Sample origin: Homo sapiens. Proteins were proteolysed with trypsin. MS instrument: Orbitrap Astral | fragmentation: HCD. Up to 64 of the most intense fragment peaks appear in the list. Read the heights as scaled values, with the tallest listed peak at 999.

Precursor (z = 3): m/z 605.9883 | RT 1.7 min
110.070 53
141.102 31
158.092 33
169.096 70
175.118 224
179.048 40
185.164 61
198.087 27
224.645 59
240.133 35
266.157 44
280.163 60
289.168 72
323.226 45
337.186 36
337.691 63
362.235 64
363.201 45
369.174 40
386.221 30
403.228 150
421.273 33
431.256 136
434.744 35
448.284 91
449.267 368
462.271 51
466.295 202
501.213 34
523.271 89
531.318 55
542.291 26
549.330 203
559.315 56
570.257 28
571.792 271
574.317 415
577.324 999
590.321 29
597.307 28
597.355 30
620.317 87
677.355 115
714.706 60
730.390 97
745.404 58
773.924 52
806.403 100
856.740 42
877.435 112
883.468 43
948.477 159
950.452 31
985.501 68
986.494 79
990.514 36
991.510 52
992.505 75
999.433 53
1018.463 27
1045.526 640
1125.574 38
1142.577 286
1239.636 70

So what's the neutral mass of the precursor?
That works out to 1814.943 Da: (m/z − 1.00728) × 3.

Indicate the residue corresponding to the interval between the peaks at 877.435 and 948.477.
The match is alanine (A): gap 71.042, residue mass 71.037.

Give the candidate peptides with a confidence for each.
[TMTpro]-GSQPPPAAESQSSLR
Certainty: 99%

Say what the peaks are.
PA-28 internal 141.10, y1-17 158.09, PA internal 169.10, y1 175.12, PAA internal 240.13, PPAA internal 337.19, b1 362.24, PPPA internal 363.20, PAAE internal 369.17, a2 421.27, b2-18 431.26, b2 449.27, y4 462.27, y10^2 523.27, a3 549.33, b3-18 559.32, y11^2 571.79, b3 577.32, y5 590.32, y12^2 620.32, y6 677.36, y7 806.40, y8 877.44, y9 948.48, y10 1045.53, y11 1142.58, y12 1239.64

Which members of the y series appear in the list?
y1, y4, y5, y6, y7, y8, y9, y10, y11 and y12.